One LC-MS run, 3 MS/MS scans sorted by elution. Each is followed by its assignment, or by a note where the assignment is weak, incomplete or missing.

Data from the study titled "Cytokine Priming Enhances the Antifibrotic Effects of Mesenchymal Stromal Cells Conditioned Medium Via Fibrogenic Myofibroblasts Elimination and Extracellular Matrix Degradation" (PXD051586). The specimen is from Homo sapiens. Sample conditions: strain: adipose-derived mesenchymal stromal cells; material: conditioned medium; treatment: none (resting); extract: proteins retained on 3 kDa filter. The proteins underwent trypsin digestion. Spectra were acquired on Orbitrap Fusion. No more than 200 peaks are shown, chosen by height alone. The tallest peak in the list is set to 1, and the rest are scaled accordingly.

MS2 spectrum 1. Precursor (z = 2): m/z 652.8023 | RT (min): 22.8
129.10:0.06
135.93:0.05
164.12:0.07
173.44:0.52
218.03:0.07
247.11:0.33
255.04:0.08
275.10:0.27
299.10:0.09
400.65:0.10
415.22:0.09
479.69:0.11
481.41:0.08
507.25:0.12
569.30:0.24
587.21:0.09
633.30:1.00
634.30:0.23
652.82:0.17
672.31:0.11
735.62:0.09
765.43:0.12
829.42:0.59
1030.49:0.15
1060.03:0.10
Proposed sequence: LC(cm)NSPVPQM(ox)GGK
Confidence: probable
Mass error: -0.0 ppm
Bond coverage: 3 of 11
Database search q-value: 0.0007
Order not shown by the fragments: L1-C2, N3-S4, P5-V6, P7-K12
Peak annotations:
* 633.30 = y6
* 829.42 = y8
* 415.22 = y8^2
* 1030.49 = y10
* 275.10 = b2
* 672.31 = b6
* 129.10 = y1-H2O
* 569.30 = y6-CH4SO
* 765.43 = y8-CH4SO
* 507.25 = y10-NH3^2
* 247.11 = a2
* 634.30 = y6 iso1

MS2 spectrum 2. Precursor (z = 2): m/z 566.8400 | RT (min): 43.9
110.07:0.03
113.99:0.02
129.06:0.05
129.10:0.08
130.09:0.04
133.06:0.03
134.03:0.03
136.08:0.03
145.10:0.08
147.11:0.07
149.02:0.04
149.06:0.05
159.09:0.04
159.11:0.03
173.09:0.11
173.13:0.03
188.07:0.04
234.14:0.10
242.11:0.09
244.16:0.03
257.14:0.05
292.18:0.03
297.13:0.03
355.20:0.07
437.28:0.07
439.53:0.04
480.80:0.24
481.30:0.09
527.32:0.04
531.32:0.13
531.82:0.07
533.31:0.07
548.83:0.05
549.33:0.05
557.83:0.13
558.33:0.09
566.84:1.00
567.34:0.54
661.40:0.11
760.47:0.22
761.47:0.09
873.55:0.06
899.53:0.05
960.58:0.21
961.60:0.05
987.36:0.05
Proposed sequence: ATSIVKWISK
Confidence: confident
Mass error: +0.2 ppm
Bond coverage: 8 of 9
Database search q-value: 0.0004
Order not shown by the fragments: W7-I8
Peak annotations:
* 147.11 = y1
* 234.14 = y2
* 533.31 = y4
* 661.40 = y5
* 760.47 = y6
* 873.55 = y7
* 437.28 = y7^2
* 960.58 = y8
* 480.80 = y8^2
* 531.32 = y9^2
* 173.09 = b2
* 899.53 = b8
* 129.10 = y1-H2O
* 130.09 = y1-NH3
* 242.11 = b3-H2O
* 355.20 = b4-H2O
* 292.18 = b6-NH3^2
* 145.10 = a2
* 557.83 = p-H2O^2
* 566.84 = p^2
* 159.09 = imm(W)
* 481.30 = y8^2 iso1
* 531.82 = y9^2 iso1
* 558.33 = p-H2O^2 iso1
* 567.34 = p^2 iso1
* 761.47 = y6 iso1

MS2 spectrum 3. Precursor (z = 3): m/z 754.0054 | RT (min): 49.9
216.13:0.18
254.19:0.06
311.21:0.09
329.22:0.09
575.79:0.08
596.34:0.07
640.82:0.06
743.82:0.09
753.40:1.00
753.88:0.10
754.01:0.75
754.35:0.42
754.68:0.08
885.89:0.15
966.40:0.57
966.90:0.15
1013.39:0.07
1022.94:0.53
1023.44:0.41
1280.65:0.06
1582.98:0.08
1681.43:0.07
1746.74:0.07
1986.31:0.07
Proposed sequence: SKIC(cm)ANVFC(cm)GAGREC(cm)AVTEK
Confidence: possible
Peak annotations:
* 743.82 = y13^2
* 885.89 = y16^2
* 966.40 = y17^2
* 1022.94 = y18^2
* 216.13 = b2
* 329.22 = b3
* 311.21 = b3-H2O
* 754.01 = p^3
* 754.35 = p^3 iso1
* 754.68 = p^3 iso2
* 966.90 = y17^2 iso1
* 1023.44 = y18^2 iso1